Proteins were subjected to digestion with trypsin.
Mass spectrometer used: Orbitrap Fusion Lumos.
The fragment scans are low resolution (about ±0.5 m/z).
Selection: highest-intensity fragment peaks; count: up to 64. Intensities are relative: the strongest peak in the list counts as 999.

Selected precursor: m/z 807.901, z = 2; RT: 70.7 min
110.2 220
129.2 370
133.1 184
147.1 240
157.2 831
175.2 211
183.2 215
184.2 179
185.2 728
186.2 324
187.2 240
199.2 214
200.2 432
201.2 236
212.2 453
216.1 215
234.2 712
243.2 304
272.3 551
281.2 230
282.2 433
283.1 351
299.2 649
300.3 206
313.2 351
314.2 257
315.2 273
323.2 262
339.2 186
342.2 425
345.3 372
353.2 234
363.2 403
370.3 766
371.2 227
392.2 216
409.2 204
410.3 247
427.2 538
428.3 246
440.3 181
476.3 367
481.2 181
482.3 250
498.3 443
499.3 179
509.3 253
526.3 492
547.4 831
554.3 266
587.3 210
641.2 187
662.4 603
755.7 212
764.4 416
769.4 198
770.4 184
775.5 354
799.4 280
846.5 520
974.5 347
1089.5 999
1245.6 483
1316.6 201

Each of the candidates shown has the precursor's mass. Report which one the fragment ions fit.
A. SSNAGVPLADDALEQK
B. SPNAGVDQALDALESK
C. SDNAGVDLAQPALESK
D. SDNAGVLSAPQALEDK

Option: B; peptide: SPNAGVDQALDALESK. Matched b and y ions: 3 for A, 20 for B, 6 for C and 2 for D.

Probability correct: 99%
Peak assignments: {"147.1": "y1", "234.2": "y2", "363.2": "y3", "476.3": "y4", "547.4": "y5", "662.4": "y6", "775.5": "y7", "846.5": "y8", "974.5": "y9", "1089.5": "y10", "1245.6": "y12", "1316.6": "y13", "764.4": "y15++", "185.2": "b2", "299.2": "b3", "370.3": "b4", "427.2": "b5", "526.3": "b6", "641.2": "b7", "769.4": "b8", "129.2": "y1-H2O", "216.1": "y2-H2O", "281.2": "b3-H2O", "282.2": "b3-NH3", "353.2": "b4-NH3", "409.2": "b5-H2O", "410.3": "b5-NH3", "509.3": "b6-NH3", "157.2": "a2", "342.2": "a4", "498.3": "a6", "371.2": "b4 M+1"}